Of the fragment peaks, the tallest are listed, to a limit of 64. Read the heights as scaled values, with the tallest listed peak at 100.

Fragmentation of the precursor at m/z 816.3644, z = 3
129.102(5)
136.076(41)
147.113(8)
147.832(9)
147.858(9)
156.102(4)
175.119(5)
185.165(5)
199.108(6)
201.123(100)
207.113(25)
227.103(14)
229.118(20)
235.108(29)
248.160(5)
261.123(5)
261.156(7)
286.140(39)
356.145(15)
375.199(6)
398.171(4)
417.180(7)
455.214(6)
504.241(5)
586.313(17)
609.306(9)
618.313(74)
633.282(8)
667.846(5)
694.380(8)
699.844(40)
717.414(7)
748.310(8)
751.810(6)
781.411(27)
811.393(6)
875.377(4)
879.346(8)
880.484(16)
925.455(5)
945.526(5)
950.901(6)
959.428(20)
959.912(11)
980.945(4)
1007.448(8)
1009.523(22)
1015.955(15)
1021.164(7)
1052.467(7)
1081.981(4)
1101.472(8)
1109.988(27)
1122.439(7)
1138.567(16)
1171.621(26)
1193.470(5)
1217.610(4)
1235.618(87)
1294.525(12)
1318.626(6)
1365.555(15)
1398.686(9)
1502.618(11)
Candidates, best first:
1. DIGMLNTSLHATANEMDEENNK [firm]
Formula: C98H159N29O40S2 | Mass error: -1.1 ppm | Share of listed intensity explained: 35% | Cleavages seen: 15 of 21 | Stretches of unproven order: D1-I2, L5-L9, N14-E15
Labelled peaks:
- y1-H2O, 129.102
- y1, 147.113
- a2, 201.123
- b2, 229.118
- y2, 261.156
- b3, 286.140
- y3, 375.199
- b4, 417.180
- y4, 504.241
- y5, 633.282
- y6, 748.310
- y13^2, 751.810
- y7, 879.346
- y17-NH3^2, 950.901
- y18-NH3^2, 1007.448
- y18^2, 1015.955
- y20-NH3^2, 1101.472
- y20^2, 1109.988
- y9, 1122.439
- y10, 1193.470
- y11, 1294.525
- y12, 1365.555
- y13, 1502.618
Further peaks fit a co-eluting peptide: SFYPEEVSSM(+15.99)VLTK, 2+, precursor 816.89. Ions: b2 235.108, y2 248.160, b3 398.171, y6 694.380, y7 781.411, y8 880.484, y9 1009.523, y10 1138.567, y11 1235.618, y12 1398.686

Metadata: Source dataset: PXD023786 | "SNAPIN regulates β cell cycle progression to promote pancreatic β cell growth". The sample derives from Mus musculus. Recorded for this sample: strain: Min6; material: pancreatic beta cell line cells; treatment: anti-Flag pull-down; extract: Flag immunoprecipitation eluate. Proteins were cut into peptides with trypsin. MS instrument: Orbitrap Fusion Lumos | fragmentation: HCD.